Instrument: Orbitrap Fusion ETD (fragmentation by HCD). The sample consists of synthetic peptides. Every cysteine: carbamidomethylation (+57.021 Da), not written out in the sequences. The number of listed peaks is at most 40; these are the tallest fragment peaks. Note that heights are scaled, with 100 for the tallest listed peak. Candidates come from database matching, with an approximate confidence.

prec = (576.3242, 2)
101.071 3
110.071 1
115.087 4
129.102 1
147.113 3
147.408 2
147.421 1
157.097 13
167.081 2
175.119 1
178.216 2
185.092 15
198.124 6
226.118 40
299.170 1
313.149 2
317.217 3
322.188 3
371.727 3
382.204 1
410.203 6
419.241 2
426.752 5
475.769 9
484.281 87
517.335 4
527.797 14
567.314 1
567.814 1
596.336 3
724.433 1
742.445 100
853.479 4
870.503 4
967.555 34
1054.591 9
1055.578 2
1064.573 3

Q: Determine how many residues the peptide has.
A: 11 amino acid residues.

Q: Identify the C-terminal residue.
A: Lysine, written K.

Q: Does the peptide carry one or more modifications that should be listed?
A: No.

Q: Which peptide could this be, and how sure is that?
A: PSPQPQSLGLK
Conf.: high

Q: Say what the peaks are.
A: 101.071 is imm(Q), 129.102 is y1-H2O, 147.113 is y1, 157.097 is a2, 167.081 is b2-H2O, 185.092 is b2, 198.124 is internal PQ-CO, 226.118 is internal PQ, 313.149 is internal SPQ, 317.217 is y3, 371.727 is y7 2+, 382.204 is a4, 410.203 is b4, 426.752 is y8-H2O 2+, 475.769 is y9-NH3 2+, 484.281 is y9 2+, 517.335 is y5, 527.797 is y10 2+, 567.314 is parent-H2O 2+, 567.814 is parent-NH3 2+, 596.336 is internal PQSLGL, 724.433 is y7-H2O, 742.445 is y7, 853.479 is y8-NH3, 870.503 is y8, 967.555 is y9, 1054.591 is y10, 1055.578 is y10 isotope